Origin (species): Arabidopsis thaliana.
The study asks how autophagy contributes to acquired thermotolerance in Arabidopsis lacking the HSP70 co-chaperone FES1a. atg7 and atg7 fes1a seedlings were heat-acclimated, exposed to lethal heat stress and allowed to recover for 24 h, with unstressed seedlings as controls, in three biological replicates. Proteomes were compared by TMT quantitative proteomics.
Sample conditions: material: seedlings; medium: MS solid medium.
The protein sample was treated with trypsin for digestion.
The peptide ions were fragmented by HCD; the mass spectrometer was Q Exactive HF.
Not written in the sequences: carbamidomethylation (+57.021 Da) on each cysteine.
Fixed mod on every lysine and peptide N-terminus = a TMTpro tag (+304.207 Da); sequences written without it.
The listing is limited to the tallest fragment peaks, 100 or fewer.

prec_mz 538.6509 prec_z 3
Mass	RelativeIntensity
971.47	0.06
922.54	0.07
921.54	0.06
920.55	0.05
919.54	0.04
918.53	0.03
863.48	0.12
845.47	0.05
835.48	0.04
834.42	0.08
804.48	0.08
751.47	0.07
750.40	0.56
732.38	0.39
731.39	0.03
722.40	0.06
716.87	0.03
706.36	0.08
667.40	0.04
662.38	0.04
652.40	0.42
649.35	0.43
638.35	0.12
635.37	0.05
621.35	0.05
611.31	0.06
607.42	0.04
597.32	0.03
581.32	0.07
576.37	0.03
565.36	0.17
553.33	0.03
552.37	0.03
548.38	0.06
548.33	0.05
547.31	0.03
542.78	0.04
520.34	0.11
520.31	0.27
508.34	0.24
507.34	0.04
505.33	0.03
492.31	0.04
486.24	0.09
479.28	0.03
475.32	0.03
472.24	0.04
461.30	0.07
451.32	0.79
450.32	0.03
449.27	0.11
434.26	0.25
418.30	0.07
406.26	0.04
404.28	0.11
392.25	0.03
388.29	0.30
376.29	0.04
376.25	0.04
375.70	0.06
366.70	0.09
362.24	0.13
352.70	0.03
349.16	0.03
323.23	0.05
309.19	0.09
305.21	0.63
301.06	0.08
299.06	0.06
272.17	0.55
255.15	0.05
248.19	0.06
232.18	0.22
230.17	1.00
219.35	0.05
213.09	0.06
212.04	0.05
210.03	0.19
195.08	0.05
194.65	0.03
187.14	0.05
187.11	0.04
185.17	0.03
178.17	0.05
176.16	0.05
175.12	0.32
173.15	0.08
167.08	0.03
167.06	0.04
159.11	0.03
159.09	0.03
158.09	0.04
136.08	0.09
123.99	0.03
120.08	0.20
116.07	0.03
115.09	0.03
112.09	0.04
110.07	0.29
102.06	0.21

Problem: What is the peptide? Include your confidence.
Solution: GSAETLVSNK 99%

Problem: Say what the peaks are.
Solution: imm E at 102.06, whole tag at 305.21, b1 at 362.24, b2 at 449.27, y1 at 451.32, a3 at 492.31, b3 at 520.31, y2-NH3 at 548.33, y2 at 565.36, a4 at 621.35, y3-NH3 at 635.37, b4 at 649.35, y3 at 652.40, a5 at 722.40, b5-H2O at 732.38, b5 at 750.40, y4 at 751.47, a6 at 835.48, b6-H2O at 845.47, b6 at 863.48